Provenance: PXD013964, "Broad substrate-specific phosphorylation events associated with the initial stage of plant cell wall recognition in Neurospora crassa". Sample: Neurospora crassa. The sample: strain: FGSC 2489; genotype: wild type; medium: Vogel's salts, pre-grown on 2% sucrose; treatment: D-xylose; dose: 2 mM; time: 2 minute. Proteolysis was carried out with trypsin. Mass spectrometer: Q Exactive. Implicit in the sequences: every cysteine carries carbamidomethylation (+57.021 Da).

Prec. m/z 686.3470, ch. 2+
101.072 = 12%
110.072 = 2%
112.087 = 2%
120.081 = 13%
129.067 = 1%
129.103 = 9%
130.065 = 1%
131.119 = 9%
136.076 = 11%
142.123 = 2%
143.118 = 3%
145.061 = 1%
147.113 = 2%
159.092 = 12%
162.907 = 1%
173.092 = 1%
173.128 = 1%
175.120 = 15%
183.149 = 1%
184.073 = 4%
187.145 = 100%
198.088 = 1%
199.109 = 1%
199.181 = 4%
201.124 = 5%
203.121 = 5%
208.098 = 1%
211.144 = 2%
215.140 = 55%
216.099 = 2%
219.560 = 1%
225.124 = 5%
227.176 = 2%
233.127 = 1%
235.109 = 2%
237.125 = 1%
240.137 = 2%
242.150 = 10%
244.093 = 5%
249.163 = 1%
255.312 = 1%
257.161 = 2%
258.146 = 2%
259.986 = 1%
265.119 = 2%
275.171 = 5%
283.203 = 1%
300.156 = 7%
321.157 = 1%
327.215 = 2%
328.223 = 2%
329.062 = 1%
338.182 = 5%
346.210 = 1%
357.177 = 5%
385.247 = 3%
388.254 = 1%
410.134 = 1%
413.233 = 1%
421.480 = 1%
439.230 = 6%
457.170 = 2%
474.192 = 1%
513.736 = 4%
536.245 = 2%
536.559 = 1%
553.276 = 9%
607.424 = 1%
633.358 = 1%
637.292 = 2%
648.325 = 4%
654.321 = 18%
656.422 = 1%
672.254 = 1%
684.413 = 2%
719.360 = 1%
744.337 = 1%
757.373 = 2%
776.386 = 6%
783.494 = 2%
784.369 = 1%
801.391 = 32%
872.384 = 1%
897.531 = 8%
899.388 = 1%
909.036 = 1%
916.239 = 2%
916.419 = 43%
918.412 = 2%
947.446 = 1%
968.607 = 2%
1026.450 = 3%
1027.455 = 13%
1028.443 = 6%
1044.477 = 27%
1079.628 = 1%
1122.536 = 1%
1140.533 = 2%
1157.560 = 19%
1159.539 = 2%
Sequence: TLLQDFTNTYR (prob. 99%)
Calculated monoisotopic mass: 1370.6830 Da | Precursor mass error: -2.6 ppm | Backbone bonds with an ion: 9 of 10 | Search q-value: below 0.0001 | Source protein: Karyopherin (NCU06355, Q7S9V1) | Protein positions: 940-950 | Neutral mass: 1370.679 Da
Interpreted peaks: a2 (187.145), b2 (215.140), y7 (916.419), y6 (801.391), y8 (1044.477), y9 (1157.560), y5 (654.321), y1 (175.120), imm F (120.081), y8-NH3 (1027.455), imm Q (101.072), imm Y (136.076), internal-LQ (242.150), y4 (553.276), y3 (439.230), internal-LQD (357.177), y2 (338.182), internal-QD (244.093), internal-LL-CO (199.181), y8-H2O++ (513.736), b3 (328.223), imm R-NH3 (112.087), y9-NH3 (1140.533), internal-LL (227.176), internal-TN (216.099), y4-NH3 (536.245), internal-TY (265.119), y5-NH3 (637.292), y6-NH3 (784.369), y2-NH3 (321.157), y7-NH3 (899.388), internal-TN-H2O (198.088), internal-TY-CO (237.125)